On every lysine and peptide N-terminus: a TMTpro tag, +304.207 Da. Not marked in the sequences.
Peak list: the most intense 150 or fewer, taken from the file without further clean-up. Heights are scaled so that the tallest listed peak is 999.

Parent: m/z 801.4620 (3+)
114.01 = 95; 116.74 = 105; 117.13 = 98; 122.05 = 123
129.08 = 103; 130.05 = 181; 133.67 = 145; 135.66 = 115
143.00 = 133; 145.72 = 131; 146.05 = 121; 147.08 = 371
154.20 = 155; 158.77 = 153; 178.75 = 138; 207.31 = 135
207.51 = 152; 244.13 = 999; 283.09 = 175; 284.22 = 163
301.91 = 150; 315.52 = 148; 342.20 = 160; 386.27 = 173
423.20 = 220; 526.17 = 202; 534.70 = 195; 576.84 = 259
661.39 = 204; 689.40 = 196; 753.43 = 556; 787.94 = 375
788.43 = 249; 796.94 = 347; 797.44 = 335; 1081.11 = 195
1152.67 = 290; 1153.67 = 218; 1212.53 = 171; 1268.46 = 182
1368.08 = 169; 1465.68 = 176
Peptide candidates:
1. SRNITYLPAGQSVLLQLPQ, very likely, 90%
Modifications: only the fixed ones
Chemical formula: C102[13C]7H181N27[15N]2O31
Calculated mass: 2401.3654 Da
Mass error: -0.5 ppm
Bond coverage: 6 of 18
Organism: Mus musculus
Neutral mass: 2401.364 Da
Interpreted peaks: y1 = 147.08 | y2 = 244.13 | b7^2+ = 576.84 | b10^2+ = 689.40 | b11^2+ = 753.43 | b12-H2O^2+ = 787.94 | b12-H2O^2+ isotope = 788.43 | b12^2+ = 796.94 | b12^2+ isotope = 797.44 | b7 = 1152.67 | b7 isotope = 1153.67

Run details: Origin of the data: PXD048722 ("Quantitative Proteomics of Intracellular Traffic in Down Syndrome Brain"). The origin of the sample is Mus musculus. Recorded for this sample: strain: Ts65Dn x B6C3F1 offspring; material: cerebral cortex synaptic fraction; extract: Triton-insoluble synaptic fraction. The protein sample was treated with trypsin for digestion. The peptides were measured on Orbitrap Fusion.